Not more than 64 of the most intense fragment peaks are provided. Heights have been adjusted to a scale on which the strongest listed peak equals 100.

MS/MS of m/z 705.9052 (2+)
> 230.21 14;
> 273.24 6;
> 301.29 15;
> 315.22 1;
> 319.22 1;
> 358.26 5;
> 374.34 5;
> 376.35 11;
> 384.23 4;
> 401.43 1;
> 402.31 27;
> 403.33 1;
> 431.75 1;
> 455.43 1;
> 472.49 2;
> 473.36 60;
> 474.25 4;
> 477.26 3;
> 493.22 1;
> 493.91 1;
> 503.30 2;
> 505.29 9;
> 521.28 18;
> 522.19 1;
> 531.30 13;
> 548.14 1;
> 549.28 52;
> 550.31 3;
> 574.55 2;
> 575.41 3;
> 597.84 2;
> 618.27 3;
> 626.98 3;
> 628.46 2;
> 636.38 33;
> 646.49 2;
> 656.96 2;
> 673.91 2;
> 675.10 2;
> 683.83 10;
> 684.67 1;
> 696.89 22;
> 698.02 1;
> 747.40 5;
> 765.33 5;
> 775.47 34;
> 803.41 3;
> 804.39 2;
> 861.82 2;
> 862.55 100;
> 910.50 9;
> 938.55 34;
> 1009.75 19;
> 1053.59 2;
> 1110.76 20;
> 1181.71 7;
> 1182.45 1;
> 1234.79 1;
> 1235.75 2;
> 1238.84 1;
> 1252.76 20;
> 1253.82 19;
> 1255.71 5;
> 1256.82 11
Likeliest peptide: [+229.1629]-ATFPEYPK[+229.1629]
Match confidence: 99%
PTMs: a TMT 6/10/11-plex tag on the N-terminus and a TMT 6/10/11-plex tag on K8; Precursor error: -0.1 ppm; Share of listed intensity explained: 77%; Cleavages seen: 6 of 7; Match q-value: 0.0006; Source protein: 3-oxo-5-alpha-steroid 4-dehydrogenase (PAPYR_6555, A0ABQ8UIW7); Residues: 234-241; Protein's organism: Paratrimastix pyriformis; Residues the ladder does not order: P4-E5
Fragment annotation: 862.55 = y5; 473.36 = y2; 549.28 = b3; 775.47 = b5; 938.55 = b6; 636.38 = y3; 402.31 = b2; 696.89 = precursor-18^2+; 1110.76 = y7; 1009.75 = y6; 521.28 = a3; 301.29 = b1; 531.30 = b3-18; 376.35 = y1; 910.50 = a6; 505.29 = y6^2+; 273.24 = a1; 358.26 = y1-18; 374.34 = a2; 384.23 = b2-18; 474.25 = y2 M+1; 550.31 = b3 M+1; 628.46 = b4-18; 403.33 = b2 M+1

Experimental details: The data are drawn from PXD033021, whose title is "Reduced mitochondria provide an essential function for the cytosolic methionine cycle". Taxonomy: Paratrimastix pyriformis. Conditions of this sample: material: cells; tmt channels: differential centrifugation subcellular fractions (LOPIT). The digest was prepared with trypsin. Instrument and fragmentation method: Orbitrap Fusion, CID. MS2 resolution: low (0.5 m/z tolerance).